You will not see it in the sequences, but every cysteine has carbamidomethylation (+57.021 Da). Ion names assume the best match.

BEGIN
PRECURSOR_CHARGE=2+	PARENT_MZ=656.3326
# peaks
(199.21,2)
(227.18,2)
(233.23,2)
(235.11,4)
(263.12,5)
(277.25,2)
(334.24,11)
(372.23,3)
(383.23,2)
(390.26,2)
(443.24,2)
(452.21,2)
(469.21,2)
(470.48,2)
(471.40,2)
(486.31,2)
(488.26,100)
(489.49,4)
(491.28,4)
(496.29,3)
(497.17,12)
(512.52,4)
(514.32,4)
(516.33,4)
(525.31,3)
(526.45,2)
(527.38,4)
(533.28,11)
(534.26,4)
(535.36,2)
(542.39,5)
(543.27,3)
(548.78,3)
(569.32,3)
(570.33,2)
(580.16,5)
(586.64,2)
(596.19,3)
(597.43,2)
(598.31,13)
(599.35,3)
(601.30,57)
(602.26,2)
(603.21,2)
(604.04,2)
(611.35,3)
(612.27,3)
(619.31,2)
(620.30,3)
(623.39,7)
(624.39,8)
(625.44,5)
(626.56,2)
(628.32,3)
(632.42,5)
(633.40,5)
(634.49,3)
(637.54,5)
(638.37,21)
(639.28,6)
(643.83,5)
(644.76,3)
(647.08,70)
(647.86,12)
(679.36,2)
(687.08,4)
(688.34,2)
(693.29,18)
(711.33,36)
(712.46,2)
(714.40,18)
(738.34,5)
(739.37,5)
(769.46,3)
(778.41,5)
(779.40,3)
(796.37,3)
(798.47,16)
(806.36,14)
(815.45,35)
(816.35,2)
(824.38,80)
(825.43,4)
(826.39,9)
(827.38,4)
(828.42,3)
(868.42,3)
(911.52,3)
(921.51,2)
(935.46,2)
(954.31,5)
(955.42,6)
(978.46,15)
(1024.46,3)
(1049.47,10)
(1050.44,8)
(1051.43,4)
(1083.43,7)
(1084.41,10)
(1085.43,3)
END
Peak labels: [(488.26, "y4"), (601.30, "y5 +L"), (714.40, "y6 +L"), (815.45, "y7 +T"), (978.46, "y8 +Y"), (1049.47, "y9 +A"), (263.12, "b2 +DF"), (334.24, "b3 +A"), (497.17, "b4 +Y"), (598.31, "b5 +T"), (711.33, "b6 +L"), (824.38, "b7 +L"), (921.51, "b8 +P"), (798.47, "y7-NH3"), (580.16, "b5-H2O"), (693.29, "b6-H2O"), (806.36, "b7-H2O"), (235.11, "a2"), (469.21, "a4"), (647.08, "prec-H2O^2"), (599.35, "b5 13C"), (602.26, "y5 13C"), (712.46, "b6 13C"), (816.35, "y7 13C"), (825.43, "b7 13C"), (1050.44, "y9 13C")]
Match: DFAYTLLPSER, 99%
Mods: none
Chemical formula: C60H90N14O19
Calculated monoisotopic mass: 1310.6507 Da
Error: -0.0 ppm
Explained intensity: 64%
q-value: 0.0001
Neutral mass: 1310.651 Da
Stretches of unproven order: D1-F2, S9-R11

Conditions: Sample species: Magallana gigas. Digestion: trypsin. MS2 resolution: low (0.5 m/z tolerance).